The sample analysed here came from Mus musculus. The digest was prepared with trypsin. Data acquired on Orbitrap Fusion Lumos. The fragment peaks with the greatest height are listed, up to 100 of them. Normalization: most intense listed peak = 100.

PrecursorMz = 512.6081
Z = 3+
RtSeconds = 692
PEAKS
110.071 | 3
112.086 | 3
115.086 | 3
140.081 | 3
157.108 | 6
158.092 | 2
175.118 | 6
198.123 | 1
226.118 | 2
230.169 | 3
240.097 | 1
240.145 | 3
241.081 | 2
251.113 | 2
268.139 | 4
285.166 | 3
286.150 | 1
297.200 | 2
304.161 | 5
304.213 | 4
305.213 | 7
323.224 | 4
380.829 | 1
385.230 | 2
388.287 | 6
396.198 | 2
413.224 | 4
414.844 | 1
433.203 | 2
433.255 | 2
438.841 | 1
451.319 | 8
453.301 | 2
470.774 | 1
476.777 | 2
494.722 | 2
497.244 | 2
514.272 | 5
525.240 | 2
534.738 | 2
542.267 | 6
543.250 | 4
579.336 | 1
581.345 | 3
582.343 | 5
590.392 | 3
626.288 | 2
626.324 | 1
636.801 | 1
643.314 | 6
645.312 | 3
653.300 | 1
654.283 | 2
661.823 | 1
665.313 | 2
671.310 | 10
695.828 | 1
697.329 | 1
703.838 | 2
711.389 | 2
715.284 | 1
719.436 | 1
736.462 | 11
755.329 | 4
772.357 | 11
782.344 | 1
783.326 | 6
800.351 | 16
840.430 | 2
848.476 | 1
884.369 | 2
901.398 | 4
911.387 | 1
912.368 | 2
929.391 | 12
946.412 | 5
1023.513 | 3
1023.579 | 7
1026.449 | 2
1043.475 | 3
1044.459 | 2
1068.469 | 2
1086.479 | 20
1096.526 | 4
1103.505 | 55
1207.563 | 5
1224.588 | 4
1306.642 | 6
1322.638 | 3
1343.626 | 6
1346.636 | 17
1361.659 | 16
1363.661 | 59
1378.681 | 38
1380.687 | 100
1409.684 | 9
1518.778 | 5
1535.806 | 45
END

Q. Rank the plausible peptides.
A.
1) RQQEEEERK[TMTpro] (prob. 0.99)

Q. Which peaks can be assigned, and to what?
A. 451.319 (y1) | 304.213 (y2++) | 736.462 (y3) | 433.255 (y4++) | 626.324 (y7++) | 285.166 (b2) | 413.224 (b3) | 542.267 (b4) | 671.310 (b5) | 800.351 (b6) | 929.391 (b7) | 543.250 (b8++) | 590.392 (y2-NH3) | 719.436 (y3-NH3) | 848.476 (y4-NH3) | 268.139 (b2-NH3) | 396.198 (b3-NH3) | 525.240 (b4-NH3) | 653.300 (b5-H2O) | 654.283 (b5-NH3) | 782.344 (b6-H2O) | 783.326 (b6-NH3) | 911.387 (b7-H2O) | 912.368 (b7-NH3) | 1068.469 (b8-NH3) | 534.738 (b8-NH3++) | 385.230 (a3) | 514.272 (a4) | 643.314 (a5) | 772.357 (a6) | 901.398 (a7) | 1535.806 (precursor) | 112.086 (imm. R-NH3) | 305.213 (cleaved tag)

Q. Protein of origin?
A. Spectrin beta chain, non-erythrocytic 1 (Sptbn1, Q62261), residues 2089 to 2097.

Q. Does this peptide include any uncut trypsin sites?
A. 2 in total, after R1 and R8.